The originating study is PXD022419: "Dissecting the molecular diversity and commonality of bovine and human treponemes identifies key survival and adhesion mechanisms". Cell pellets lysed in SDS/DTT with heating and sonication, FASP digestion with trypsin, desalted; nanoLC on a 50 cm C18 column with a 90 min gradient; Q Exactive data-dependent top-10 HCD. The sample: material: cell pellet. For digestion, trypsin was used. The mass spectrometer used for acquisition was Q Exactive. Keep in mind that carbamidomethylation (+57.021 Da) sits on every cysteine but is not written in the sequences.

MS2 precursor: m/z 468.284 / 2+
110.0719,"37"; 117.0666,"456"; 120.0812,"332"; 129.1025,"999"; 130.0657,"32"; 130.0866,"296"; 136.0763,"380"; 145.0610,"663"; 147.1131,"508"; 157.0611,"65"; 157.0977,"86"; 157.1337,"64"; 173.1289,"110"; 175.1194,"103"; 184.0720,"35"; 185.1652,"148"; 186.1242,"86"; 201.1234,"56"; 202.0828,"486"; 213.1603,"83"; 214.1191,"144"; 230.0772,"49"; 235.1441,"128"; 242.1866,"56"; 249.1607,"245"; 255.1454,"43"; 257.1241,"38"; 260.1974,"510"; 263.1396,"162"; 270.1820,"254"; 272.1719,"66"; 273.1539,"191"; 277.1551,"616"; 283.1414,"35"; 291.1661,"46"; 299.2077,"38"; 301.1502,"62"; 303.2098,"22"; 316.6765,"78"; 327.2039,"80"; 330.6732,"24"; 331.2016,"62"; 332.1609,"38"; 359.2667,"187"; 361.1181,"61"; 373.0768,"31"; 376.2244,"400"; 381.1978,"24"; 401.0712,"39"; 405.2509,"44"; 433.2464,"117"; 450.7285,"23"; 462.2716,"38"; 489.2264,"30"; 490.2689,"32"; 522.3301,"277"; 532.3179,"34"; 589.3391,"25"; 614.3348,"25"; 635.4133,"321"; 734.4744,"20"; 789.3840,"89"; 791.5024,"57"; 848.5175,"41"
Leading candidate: SGGVLYVIK (confident, 99%)
Modifications: none
Share of listed intensity explained: 81%
Protein: Alpha-2-macroglobulin domain-containing protein (HMPREF9195_01660, A0AA87NR55)
Location: 2045-2053
Peak annotations: {"a2": 117.0666, "y1-H2O": 129.1025, "y1-NH3": 130.0866, "imm Y": 136.0763, "b2": 145.0610, "y1": 147.1131, "GV internal": 157.0977, "b3-H2O": 184.0720, "VL-CO internal": 185.1652, "b3": 202.0828, "VL internal": 213.1603, "GGV internal": 214.1191, "YV-CO internal": 235.1441, "y2-H2O": 242.1866, "LY-CO internal": 249.1607, "y2": 260.1974, "YV internal": 263.1396, "GVL internal": 270.1820, "a4": 273.1539, "LY internal": 277.1551, "b4-H2O": 283.1414, "b4": 301.1502, "GGVL internal": 327.2039, "y3": 359.2667, "VLY internal": 376.2244, "GVLY internal": 433.2464, "y4": 522.3301, "y5": 635.4133, "y7": 791.5024, "y8": 848.5175}